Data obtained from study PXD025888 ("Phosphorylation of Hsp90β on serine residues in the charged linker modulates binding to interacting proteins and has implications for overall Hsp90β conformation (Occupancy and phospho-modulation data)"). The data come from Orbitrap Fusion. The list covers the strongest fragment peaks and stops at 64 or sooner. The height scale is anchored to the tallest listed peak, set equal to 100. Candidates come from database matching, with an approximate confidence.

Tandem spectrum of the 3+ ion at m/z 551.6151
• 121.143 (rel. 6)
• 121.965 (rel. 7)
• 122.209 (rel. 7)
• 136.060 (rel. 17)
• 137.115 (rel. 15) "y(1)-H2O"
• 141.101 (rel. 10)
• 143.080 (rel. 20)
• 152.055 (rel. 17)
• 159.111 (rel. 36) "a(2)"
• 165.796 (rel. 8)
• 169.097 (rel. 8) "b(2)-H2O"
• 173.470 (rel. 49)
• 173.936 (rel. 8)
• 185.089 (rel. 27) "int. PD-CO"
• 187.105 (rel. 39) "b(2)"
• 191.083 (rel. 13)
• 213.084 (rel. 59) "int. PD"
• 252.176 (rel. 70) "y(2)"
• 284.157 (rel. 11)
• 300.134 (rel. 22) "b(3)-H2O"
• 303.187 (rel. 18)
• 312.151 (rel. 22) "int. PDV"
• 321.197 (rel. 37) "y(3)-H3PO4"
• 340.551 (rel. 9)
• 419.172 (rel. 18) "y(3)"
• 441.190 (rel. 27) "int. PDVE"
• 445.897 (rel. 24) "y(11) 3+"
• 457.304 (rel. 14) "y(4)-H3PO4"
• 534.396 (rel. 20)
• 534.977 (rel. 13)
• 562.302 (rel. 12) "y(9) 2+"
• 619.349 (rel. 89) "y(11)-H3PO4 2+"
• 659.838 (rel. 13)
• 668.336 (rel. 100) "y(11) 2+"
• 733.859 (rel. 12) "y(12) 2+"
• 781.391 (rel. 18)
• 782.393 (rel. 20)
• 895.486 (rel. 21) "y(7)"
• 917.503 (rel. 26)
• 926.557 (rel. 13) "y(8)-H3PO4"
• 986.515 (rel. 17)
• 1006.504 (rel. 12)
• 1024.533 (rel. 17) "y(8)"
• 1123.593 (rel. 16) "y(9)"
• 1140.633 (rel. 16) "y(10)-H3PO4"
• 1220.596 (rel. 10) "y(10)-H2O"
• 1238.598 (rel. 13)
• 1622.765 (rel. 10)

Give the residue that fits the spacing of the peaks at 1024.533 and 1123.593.
For a gap of 99.060, the match is valine (V), with residue mass 99.068.

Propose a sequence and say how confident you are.
- VSMPDVELNLK(+8)S(ph)PK(+8) | confident, 99%